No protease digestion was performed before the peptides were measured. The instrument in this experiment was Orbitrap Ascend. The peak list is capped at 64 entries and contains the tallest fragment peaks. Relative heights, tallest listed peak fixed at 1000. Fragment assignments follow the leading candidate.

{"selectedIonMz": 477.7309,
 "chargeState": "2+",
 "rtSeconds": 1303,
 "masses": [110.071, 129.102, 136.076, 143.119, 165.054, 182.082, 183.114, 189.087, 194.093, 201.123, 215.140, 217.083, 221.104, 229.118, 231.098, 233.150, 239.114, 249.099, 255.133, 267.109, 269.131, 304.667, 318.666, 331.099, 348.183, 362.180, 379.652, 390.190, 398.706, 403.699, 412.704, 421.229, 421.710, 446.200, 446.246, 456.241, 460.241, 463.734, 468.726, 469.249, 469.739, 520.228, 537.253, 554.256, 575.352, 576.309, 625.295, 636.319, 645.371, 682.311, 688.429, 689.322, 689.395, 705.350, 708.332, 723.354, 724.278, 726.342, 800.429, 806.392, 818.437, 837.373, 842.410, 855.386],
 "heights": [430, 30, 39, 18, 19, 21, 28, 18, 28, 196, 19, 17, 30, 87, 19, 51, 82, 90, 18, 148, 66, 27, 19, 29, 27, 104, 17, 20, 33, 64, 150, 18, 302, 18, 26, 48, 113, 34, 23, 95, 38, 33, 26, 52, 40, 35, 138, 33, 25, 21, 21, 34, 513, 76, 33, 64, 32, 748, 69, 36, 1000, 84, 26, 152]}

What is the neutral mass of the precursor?
It comes to 953.447 Da, via (m/z − 1.00728) × 2.

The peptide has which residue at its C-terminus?
Tyrosine (Y).

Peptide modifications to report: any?
The answer is no.

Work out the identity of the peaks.
182.082 y1 +Y
554.256 y4 +SRE
625.295 y5 +A
726.342 y6 +T
855.386 y7 +E
229.118 b2 +VE
708.332 y6-18
837.373 y7-18
201.123 a2
468.726 p-18^2
136.076 Y immonium

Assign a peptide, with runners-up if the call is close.
VETASREY
Confidence: very high, 99%
Other possibilities: none close
Likely interfering peptide: HENRVSTL, 2+, precursor 478.25. Ions: y2 233.150, b2 267.109, b4 537.253, y5 575.352, b5 636.319, y6 689.395, b6 723.354, y7 818.437